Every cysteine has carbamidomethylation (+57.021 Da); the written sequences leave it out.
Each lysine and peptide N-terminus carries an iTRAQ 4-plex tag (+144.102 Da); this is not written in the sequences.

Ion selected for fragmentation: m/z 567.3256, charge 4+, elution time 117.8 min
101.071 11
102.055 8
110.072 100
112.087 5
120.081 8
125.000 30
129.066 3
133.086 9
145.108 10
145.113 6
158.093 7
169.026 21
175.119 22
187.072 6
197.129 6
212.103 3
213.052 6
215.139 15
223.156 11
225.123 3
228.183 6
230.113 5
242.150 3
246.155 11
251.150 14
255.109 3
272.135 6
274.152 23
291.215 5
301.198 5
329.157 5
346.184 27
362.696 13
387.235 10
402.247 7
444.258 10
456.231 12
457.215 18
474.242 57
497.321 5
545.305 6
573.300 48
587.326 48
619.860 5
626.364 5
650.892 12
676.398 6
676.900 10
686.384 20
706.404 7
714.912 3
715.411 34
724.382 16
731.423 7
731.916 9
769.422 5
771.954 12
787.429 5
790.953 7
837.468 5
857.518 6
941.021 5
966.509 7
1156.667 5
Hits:
* EIGELTQLKELHIQGNR (prob. 0.99)
Chemical formula: C93[13C]6H168N28[15N]2O30 | Theoretical neutral mass: 2265.2685 Da | Matched intensity: 84% | Bond coverage: 15 of 16 | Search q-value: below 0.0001 | Taxon: Mus musculus
Ion assignments:
101.071 11 Q immonium
102.055 8 E immonium
110.072 100 H immonium
112.087 5 R-NH3 immonium
120.081 8 ?
125.000 30 ?
129.066 3 ?
133.086 9 ?
145.108 10 intact tag
145.113 6 ?
158.093 7 y1-NH3
169.026 21 ?
175.119 22 y1
187.072 6 internal-GE
197.129 6 internal-LT-H2O
212.103 3 internal-TQ-H2O
213.052 6 ?
215.139 15 internal-LT
223.156 11 internal-LH-CO
225.123 3 ?
228.183 6 ?
230.113 5 internal-TQ
242.150 3 internal-QL
246.155 11 a1
251.150 14 internal-LH
255.109 3 ?
272.135 6 y2-NH3
274.152 23 b1
291.215 5 ?
301.198 5 ?
329.157 5 y3-NH3
346.184 27 y3
362.696 13 y6(2+)
387.235 10 b2
402.247 7 internal-KE
444.258 10 b3
456.231 12 y4-H2O
457.215 18 y4-NH3
474.242 57 y4
497.321 5 ?
545.305 6 a4
573.300 48 b4
587.326 48 y5
619.860 5 y9(2+)
626.364 5 ?
650.892 12 b9(2+)
676.398 6 y10(2+)
676.900 10 y10(2+)+i
686.384 20 b5
706.404 7 b10-H2O(2+)
714.912 3 ?
715.411 34 b10(2+)
724.382 16 y6
731.423 7 y11-H2O(2+)
731.916 9 y11-NH3(2+)
769.422 5 b6-H2O
771.954 12 b11(2+)
787.429 5 b6
790.953 7 y12(2+)
837.468 5 y7
857.518 6 ?
941.021 5 ?
966.509 7 y8
1156.667 5 ?

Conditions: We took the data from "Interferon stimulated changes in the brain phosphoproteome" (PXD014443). Source organism: Mus musculus. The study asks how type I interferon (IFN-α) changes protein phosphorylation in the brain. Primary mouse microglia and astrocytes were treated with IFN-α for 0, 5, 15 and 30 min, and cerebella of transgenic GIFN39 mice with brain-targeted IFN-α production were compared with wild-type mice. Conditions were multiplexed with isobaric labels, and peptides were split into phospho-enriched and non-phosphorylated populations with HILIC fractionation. Experimental condition: material: primary astrocytes; extract: singly phosphorylated peptides; fraction: 2. Digest: trypsin. MS instrument: Q Exactive.